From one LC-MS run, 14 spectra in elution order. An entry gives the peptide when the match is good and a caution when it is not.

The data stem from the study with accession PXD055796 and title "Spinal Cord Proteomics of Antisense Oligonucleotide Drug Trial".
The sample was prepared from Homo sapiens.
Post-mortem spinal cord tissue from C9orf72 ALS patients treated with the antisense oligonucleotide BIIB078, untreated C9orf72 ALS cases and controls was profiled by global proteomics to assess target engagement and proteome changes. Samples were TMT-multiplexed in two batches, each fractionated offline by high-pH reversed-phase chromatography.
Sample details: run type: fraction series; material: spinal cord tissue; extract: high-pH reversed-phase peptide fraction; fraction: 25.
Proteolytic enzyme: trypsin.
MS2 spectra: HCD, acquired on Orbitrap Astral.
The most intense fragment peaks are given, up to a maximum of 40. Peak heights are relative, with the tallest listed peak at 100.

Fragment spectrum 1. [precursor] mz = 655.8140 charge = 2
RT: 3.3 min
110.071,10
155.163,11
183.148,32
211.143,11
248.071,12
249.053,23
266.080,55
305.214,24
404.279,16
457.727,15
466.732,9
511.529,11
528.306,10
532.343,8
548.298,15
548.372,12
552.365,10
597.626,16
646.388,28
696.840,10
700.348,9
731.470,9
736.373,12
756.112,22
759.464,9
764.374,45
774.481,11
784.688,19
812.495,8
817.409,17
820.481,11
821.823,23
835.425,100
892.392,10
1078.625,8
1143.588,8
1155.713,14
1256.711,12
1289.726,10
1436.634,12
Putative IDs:
* (tmtpro)-AGDSEAPLC(cam)S, probability 0.90
Formula: C47[13C]7H88N12[15N]2O21S
Error: -0.8 ppm
Intensity explained: 38%
Protein match: CAAX prenyl protease 2 (RCE1, Q9Y256)
Organism: Homo sapiens
Peak identities:
266.08	y(2) +C(cam)S
548.30	b(3) +(tmtpro)-AGD
764.37	b(5) +SE
835.43	b(6) +A
248.07	y(2)-H2O
817.41	b(6)-H2O
305.21	cleaved tag

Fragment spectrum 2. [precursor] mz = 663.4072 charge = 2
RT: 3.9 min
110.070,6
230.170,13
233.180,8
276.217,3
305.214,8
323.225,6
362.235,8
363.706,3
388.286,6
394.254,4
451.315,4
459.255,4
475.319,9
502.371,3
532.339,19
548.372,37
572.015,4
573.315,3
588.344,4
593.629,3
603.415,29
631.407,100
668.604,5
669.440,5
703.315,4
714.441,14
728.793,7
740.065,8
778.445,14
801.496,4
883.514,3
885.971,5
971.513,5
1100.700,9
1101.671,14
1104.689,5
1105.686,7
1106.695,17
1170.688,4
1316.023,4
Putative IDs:
* (tmtpro)-GIGVM(ox)PK(tmtpro), probability 0.50
* (tmtpro)-GLGVM(ox)PK(tmtpro), probability 0.50
These differ only by I and L, which have the same mass.
Peak identities for the leading candidate:
451.32	y(1) +K(tmtpro)
548.37	y(2) +P
362.24	b(1) +(tmtpro)-G
475.32	b(2) +I
532.34	b(3) +G
631.41	b(4) +V
778.45	b(5) +M(ox)
714.44	b(5)-CH4SO
603.42	a(4)
305.21	cleaved tag

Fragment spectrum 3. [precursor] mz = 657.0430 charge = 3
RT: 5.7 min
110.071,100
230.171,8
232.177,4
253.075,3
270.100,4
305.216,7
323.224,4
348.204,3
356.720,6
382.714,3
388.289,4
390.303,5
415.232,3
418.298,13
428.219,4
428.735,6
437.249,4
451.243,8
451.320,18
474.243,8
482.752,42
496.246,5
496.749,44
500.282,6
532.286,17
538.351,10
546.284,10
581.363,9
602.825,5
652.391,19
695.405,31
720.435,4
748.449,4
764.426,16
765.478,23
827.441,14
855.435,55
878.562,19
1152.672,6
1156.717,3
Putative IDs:
* (tmtpro)-IYNC(cam)HVLLNSK(tmtpro), probability 0.99
Formula: C76[13C]14H147N19[15N]4O23S
Error: -2.0 ppm
Intensity explained: 69%
Protein match: Deaminated glutathione amidase (NIT1, Q86X76)
Organism: Homo sapiens
Peak identities:
451.32	y(1) +K(tmtpro)
538.35	y(2) +S
652.39	y(3) +N
765.48	y(4) +L
878.56	y(5) +L
418.30	b(1) +(tmtpro)-I
581.36	b(2) +Y
695.41	b(3) +N
855.44	b(4) +C(cam)
496.75	b(5)^2+ +H
546.28	b(6)^2+ +V
602.83	b(7)^2+ +L
748.45	y(4)-NH3
390.30	a(1)
827.44	a(4)
110.07	imm. H
305.22	cleaved tag

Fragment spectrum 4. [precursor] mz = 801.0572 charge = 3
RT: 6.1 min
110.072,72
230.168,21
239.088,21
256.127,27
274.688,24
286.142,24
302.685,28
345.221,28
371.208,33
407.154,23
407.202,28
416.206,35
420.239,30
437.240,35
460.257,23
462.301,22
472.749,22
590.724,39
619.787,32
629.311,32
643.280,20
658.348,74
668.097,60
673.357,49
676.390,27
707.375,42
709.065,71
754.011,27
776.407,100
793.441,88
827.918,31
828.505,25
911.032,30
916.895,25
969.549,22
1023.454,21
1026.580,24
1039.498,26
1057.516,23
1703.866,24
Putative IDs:
* (tmtpro)-DALDGPAAEAEPEHSFDGLR, probability 0.90
Formula: C97[13C]7H158N26[15N]2O37
Error: -0.9 ppm
Intensity explained: 27%
Protein match: Plectin (PLEC, Q15149)
Organism: Homo sapiens
Peak identities:
345.22	y(3) +GLR
460.26	y(4) +D
416.21	y(7)^2+ +HSF
1057.52	y(9) +PE
420.24	b(1) +(tmtpro)-D
776.41	b(5)
407.20	y(7)-H2O^2+
1039.50	y(9)-H2O
407.15	int SFDG
110.07	imm. H

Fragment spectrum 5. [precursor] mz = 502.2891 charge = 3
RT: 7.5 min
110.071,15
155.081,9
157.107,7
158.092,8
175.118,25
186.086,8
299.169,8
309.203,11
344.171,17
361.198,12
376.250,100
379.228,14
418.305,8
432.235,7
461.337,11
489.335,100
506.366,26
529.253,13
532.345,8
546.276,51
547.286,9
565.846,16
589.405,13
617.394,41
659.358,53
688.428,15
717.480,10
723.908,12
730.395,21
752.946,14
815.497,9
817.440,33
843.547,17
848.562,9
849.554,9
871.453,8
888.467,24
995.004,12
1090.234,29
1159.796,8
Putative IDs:
* (tmtpro)-ALQASALNAWR, probability 0.99
Formula: C61[13C]7H110N18[15N]2O18
Error: -1.8 ppm
Intensity explained: 69%
Protein match: Fructose-bisphosphate aldolase C (ALDOC, P09972)
Organism: Homo sapiens
Peak identities:
175.12	y(1) +R
361.20	y(2) +W
432.24	y(3) +A
546.28	y(4) +N
659.36	y(5) +L
730.40	y(6) +A
817.44	y(7) +S
888.47	y(8) +A
376.25	b(1) +(tmtpro)-A
489.34	b(2) +L
617.39	b(3) +Q
688.43	b(4) +A
157.11	y(1)-H2O
158.09	y(1)-NH3
344.17	y(2)-NH3
529.25	y(4)-NH3
461.34	a(2)
589.41	a(3)
186.09	int NA
299.17	int ALN

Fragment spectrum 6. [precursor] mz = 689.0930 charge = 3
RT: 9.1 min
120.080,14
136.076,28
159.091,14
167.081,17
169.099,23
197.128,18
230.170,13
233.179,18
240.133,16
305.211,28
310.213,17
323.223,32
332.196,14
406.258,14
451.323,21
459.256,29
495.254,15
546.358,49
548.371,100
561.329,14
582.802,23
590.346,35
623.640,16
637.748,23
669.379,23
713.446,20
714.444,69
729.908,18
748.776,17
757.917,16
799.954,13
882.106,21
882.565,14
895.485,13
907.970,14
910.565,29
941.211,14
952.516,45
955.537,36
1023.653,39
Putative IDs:
* (tmtpro)-LQPAPVIPSAPAAPK(tmtpro), probability 0.99
Formula: C84[13C]14H163N19[15N]4O24
Error: -1.0 ppm
Intensity explained: 36%
Protein match: Disintegrin and metalloproteinase domain-containing protein 17 (ADAM17, P78536)
Organism: Homo sapiens
Peak identities:
451.32	y(1) +K(tmtpro)
548.37	y(2) +P
310.21	y(3)^2+ +A
546.36	b(2) +(tmtpro)-LQ
714.44	b(4) +PA
910.57	b(6) +PV
1023.65	b(7) +I
240.13	int APA
495.25	int PSAPAA

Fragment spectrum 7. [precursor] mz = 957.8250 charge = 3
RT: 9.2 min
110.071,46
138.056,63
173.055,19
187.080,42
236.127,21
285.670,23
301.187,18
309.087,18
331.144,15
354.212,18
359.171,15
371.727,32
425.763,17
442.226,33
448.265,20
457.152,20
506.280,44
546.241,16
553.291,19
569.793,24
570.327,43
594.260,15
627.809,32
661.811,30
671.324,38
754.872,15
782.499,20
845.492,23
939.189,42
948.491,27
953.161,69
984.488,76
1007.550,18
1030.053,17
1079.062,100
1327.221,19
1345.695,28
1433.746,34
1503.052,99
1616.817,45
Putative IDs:
* (tmtpro)-QHIVNDMNPGNLHLFINAYNSR, probability 0.60
Peak identities:
984.49	y(8)
570.33	b(2) +(tmtpro)-QH
285.67	b(2)^2+
782.50	b(4) +IV
506.28	b(6)^2+ +ND
359.17	y(3)-NH3
442.23	int IVND
110.07	imm. H

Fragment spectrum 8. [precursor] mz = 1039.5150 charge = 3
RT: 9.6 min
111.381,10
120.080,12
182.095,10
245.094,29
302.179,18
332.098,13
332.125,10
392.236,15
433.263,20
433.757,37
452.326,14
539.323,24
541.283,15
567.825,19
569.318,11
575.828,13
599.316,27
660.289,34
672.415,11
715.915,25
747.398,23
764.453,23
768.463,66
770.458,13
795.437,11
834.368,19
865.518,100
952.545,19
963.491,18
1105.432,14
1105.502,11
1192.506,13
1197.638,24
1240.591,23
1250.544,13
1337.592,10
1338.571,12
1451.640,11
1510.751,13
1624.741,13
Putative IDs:
* (tmtpro)-YAYFNGC(cam)SSPTAPLSPM(ox)SPPGYK(tmtpro), probability 0.90
Formula: C129[13C]14H212N28[15N]4O41S2
Error: -1.6 ppm
Intensity explained: 41%
Protein match: Gap junction alpha-1 protein (GJA1, P17302)
Organism: Homo sapiens
Peak identities:
768.46	y(4)
865.52	y(5) +P
433.26	y(5)^2+
952.55	y(6) +S
747.40	y(11)^2+
539.32	b(2) +(tmtpro)-YA
963.49	b(5) +YFN
1451.64	b(10)
541.28	y(7)-H2O^2+
1250.54	b(8)-NH3
1337.59	b(9)-NH3
120.08	imm. F

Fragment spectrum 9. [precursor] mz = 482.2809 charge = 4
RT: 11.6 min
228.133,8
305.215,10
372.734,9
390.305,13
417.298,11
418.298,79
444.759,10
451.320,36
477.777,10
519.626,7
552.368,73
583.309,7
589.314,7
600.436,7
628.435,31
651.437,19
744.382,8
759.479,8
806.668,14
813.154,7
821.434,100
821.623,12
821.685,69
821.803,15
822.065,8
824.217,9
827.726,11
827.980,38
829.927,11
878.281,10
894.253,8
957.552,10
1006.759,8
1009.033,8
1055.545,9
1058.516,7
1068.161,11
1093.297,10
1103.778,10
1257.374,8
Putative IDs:
* (tmtpro)-LPLMEC(cam)VQVTK(tmtpro), probability 0.99
Formula: C73[13C]14H150N16[15N]4O23S2
Error: -1.6 ppm
Intensity explained: 38%
Protein match: ATP-dependent 6-phosphofructokinase, muscle type (PFKM, P08237)
Organism: Homo sapiens
Peak identities:
451.32	y(1) +K(tmtpro)
552.37	y(2) +T
651.44	y(3) +V
418.30	b(1) +(tmtpro)-L
628.44	b(3) +PL
759.48	b(4) +M
390.31	a(1)
600.44	a(3)
477.78	p-H2O^4+
305.22	cleaved tag

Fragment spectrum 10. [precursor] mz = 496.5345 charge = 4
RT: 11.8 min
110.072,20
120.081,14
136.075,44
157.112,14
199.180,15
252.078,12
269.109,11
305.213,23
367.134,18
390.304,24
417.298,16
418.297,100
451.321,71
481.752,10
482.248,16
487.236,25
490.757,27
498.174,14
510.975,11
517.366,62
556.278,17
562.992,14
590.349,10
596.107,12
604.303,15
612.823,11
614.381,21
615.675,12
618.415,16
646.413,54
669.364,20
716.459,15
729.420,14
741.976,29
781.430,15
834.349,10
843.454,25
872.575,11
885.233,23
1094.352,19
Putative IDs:
* (tmtpro)-LVELLMHNDYK(tmtpro), probability 0.99
Formula: C78[13C]14H149N17[15N]4O24S
Error: -3.4 ppm
Intensity explained: 70%
Peak identities:
451.32	y(1) +K(tmtpro)
614.38	y(2) +Y
729.42	y(3) +D
843.45	y(4) +N
490.76	y(5)^2+ +H
556.28	y(6)^2+ +M
612.82	y(7)^2+ +L
669.36	y(8)^2+ +L
418.30	b(1) +(tmtpro)-L
517.37	b(2) +V
646.41	b(3) +E
872.58	b(5) +LL
481.75	y(5)-H2O^2+
482.25	y(5)-NH3^2+
604.30	y(7)-NH3^2+
390.30	a(1)
618.42	a(3)
367.13	int HND
498.17	int MHND
110.07	imm. H
136.08	imm. Y
305.21	cleaved tag

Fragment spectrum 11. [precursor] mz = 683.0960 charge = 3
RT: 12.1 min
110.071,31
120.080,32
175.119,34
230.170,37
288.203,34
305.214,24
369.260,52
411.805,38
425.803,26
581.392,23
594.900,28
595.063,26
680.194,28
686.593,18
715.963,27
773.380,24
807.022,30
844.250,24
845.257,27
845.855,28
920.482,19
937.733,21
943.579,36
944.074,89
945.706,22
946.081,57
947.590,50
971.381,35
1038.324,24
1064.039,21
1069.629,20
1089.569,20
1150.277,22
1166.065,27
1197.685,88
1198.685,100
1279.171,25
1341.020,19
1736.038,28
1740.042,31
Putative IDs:
* (tmtpro)-K(tmtpro)LPGIALELSELR, probability 0.99
Formula: C81[13C]14H165N19[15N]4O25
Error: -1.8 ppm
Intensity explained: 33%
Protein match: Laminin subunit alpha-1 (LAMA1, P25391)
Organism: Homo sapiens
Peak identities:
175.12	y(1) +R
288.20	y(2) +L
1197.69	y(11)
369.26	b(1)^2+ +(tmtpro)-K(tmtpro)
425.80	b(2)^2+ +L
594.90	b(6)^2+
715.96	b(8)^2+ +LE
807.02	b(10)-H2O^2+
305.21	cleaved tag
1198.69	y(11) isotope

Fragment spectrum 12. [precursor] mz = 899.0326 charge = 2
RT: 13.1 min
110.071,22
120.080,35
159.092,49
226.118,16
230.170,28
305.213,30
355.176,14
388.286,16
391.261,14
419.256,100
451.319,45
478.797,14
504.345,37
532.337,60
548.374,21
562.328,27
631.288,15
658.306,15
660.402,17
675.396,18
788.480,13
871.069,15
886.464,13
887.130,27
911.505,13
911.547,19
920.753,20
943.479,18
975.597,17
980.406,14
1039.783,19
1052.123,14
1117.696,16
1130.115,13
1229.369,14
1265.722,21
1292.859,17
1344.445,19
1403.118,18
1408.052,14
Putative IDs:
* (tmtpro)-NIPWAFEAIK(tmtpro), probability 0.90
Formula: C74[13C]14H135N15[15N]4O20
Error: +1.4 ppm
Intensity explained: 47%
Protein match: Protein mono-ADP-ribosyltransferase PARP4 (PARP4, Q9UKK3)
Organism: Homo sapiens
Peak identities:
451.32	y(1) +K(tmtpro)
911.55	y(5)
1265.72	y(8) +PWA
419.26	b(1) +(tmtpro)-N
532.34	b(2) +I
391.26	a(1)
504.35	a(2)
355.18	int PWA
631.29	int PWAFE
120.08	imm. F
159.09	imm. W
305.21	cleaved tag

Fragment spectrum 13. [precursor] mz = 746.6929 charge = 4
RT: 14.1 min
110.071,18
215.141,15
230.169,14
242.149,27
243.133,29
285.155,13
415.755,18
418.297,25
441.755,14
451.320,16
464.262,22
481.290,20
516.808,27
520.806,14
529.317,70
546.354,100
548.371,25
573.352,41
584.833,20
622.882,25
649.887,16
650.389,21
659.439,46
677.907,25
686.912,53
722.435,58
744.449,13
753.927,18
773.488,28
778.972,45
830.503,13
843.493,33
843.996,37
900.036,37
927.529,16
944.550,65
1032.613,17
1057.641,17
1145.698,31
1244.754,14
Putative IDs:
* (tmtpro)-LQLNGNLQLELAQVLAQERPK(tmtpro), probability 0.99
Formula: C120[13C]14H229N33[15N]4O38
Error: -1.7 ppm
Intensity explained: 76%
Protein match: Fatty acid synthase (FASN, P49327)
Organism: Homo sapiens
Peak identities:
451.32	y(1) +K(tmtpro)
548.37	y(2) +P
481.29	y(5)^2+ +QER
1032.61	y(6) +A
516.81	y(6)^2+
1145.70	y(7) +L
573.35	y(7)^2+
1244.75	y(8) +V
622.88	y(8)^2+
686.91	y(9)^2+ +Q
722.44	y(10)^2+ +A
778.97	y(11)^2+ +L
843.49	y(12)^2+ +E
900.04	y(13)^2+ +L
418.30	b(1) +(tmtpro)-L
546.35	b(2) +Q
659.44	b(3) +L
773.49	b(4) +N
830.50	b(5) +G
944.55	b(6) +N
1057.64	b(7) +L
677.91	y(9)-H2O^2+
927.53	b(6)-NH3
242.15	int QL
243.13	int LE
285.16	int LNG
844.00	y(12)^2+ isotope

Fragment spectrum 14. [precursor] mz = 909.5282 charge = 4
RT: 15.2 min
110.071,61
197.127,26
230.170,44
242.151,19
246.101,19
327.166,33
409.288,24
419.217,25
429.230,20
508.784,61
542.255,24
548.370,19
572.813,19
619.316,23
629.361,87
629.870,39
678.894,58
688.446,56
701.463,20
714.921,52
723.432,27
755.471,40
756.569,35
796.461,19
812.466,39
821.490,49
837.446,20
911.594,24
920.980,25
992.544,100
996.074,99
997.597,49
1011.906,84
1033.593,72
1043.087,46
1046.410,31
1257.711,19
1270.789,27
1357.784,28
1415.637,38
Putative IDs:
* (tmtpro)-EREPSLQLVLTALDGGTPALSASLPIHIK(tmtpro), probability 0.90
Formula: C151[13C]14H278N38[15N]4O48
Error: -3.2 ppm
Intensity explained: 44%
Protein match: Protocadherin gamma-C3 (PCDHGC3, Q9UN70)
Organism: Homo sapiens
Peak identities:
701.46	y(3) +HIK(tmtpro)
911.59	y(5) +PI
997.60	y(17)^2+
508.78	b(6)^2+
572.81	b(7)^2+ +Q
1257.71	b(8) +L
629.36	b(8)^2+
678.89	b(9)^2+ +V
821.49	b(12)^2+ +LTA
992.54	b(16)^2+
1043.09	b(17)^2+ +T
1357.78	y(24)-H2O^2+
812.47	b(12)-H2O^2+
242.15	int LQ
327.17	int GTPA
110.07	imm. H